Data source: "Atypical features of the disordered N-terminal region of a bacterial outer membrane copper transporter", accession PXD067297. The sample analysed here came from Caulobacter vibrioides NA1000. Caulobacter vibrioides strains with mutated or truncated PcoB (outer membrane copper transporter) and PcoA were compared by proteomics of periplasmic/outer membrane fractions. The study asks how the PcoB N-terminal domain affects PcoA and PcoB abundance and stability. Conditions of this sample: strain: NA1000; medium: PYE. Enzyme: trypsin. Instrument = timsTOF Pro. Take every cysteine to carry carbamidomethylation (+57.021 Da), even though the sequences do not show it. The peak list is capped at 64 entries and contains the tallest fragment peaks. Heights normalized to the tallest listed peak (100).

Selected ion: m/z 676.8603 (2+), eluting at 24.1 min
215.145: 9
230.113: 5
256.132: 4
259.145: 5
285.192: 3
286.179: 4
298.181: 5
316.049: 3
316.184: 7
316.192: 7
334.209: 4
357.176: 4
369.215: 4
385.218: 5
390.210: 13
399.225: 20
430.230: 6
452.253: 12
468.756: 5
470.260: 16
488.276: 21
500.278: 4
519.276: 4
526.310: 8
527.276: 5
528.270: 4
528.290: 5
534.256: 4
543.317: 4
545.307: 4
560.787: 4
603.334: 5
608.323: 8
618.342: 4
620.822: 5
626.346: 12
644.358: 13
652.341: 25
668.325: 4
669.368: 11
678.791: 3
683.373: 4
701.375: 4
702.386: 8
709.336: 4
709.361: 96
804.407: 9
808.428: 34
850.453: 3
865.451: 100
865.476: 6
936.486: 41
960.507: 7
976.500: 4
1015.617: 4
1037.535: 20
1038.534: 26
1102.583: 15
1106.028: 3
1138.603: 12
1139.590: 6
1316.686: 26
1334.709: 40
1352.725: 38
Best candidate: TLTTAGVGYVQSR - 0.99
Chemical formula: C58H97N17O20 | Error: -2.6 ppm | Matched intensity: 58% | Bond coverage: 9 of 12 | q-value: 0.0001 | Protein: Cell division protein FtsA (ftsA, A0A0H3C9K0) | Position in protein: 50-62 | Organism: Caulobacter vibrioides | Observed mass: 1351.706 Da
Explained peaks: internal TAG = 230.113, b(3)-H2O = 298.181, b(3) = 316.184, y(3) = 390.210, b(4)-H2O = 399.225, y(9)^2+ = 468.756, b(5)-H2O = 470.260, b(5) = 488.276, y(10)^2+ = 519.276, b(6)-H2O = 527.276, y(11)-H2O^2+ = 560.787, y(12)^2+ = 626.346, b(7) = 644.358, y(5) = 652.341, b(8)-H2O = 683.373, b(8) = 701.375, y(6) = 709.361, y(7) = 808.428, y(8) = 865.451, y(9) = 936.486, y(10) = 1037.535, y(11) = 1138.603